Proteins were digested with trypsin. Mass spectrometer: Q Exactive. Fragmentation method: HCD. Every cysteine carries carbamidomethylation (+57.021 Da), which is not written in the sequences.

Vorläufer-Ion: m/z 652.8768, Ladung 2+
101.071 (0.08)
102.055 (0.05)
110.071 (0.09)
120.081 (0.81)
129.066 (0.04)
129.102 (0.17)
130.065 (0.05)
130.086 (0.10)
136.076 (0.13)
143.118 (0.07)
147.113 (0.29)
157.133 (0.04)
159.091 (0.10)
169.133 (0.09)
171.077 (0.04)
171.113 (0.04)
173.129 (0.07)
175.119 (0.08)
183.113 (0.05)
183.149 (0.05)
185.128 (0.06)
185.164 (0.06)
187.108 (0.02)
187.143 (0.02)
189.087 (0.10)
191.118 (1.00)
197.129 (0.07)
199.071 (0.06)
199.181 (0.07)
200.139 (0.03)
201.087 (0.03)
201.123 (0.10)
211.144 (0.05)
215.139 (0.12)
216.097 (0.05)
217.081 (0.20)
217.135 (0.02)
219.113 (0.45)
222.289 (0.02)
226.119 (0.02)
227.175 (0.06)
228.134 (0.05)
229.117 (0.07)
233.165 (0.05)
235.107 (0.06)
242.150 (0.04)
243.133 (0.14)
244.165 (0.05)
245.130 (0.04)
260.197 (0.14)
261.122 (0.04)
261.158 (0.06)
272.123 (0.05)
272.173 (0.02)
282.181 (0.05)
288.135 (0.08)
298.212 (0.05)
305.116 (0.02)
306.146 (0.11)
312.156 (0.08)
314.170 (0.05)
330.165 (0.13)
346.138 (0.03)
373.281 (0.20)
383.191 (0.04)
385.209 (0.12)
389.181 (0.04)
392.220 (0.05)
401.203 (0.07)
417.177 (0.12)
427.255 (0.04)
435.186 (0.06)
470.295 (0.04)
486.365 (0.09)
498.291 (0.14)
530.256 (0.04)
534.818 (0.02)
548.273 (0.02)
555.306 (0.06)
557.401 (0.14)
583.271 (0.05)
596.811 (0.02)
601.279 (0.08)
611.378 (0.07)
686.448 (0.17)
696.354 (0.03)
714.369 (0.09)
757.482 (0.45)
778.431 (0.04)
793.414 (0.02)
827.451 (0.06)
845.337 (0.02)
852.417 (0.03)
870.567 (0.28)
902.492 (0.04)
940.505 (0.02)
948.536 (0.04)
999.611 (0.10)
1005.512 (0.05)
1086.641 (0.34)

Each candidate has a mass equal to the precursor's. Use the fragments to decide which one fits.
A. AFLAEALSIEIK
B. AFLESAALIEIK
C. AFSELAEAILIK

C, peptide AFSELAEAILIK. The matched b and y ions number 4 for A, 7 for B and 14 for C.

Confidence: confident
Assigned peaks: Imm-E at 102.055, Imm-F at 120.081, y1-H2O at 129.102, y1-NH3 at 130.086, y1 at 147.113, int LA-CO at 157.133, int LA at 185.128, int SE-CO at 189.087, a2 at 191.118, int SE-H2O at 199.071, int IL-CO at 199.181, int AE at 201.087, int EL-CO at 215.139, int SE at 217.081, b2 at 219.113, int IL at 227.175, int FS at 235.107, int EL at 243.133, y2 at 260.197, int AEA at 272.123, b3-H2O at 288.135, int AIL at 298.212, b3 at 306.146, int SEL-H2O at 312.156, int ELA at 314.170, int SEL at 330.165, y3 at 373.281, int LAEA at 385.209, int SELA at 401.203, b4-H2O at 417.177, int EAIL at 427.255, b4 at 435.186, y4 at 486.365, b5-H2O at 530.256, y10-H2O(2+) at 534.818, b5 at 548.273, y5 at 557.401, y6 at 686.448, y7 at 757.482, y8 at 870.567, y9 at 999.611, y10 at 1086.641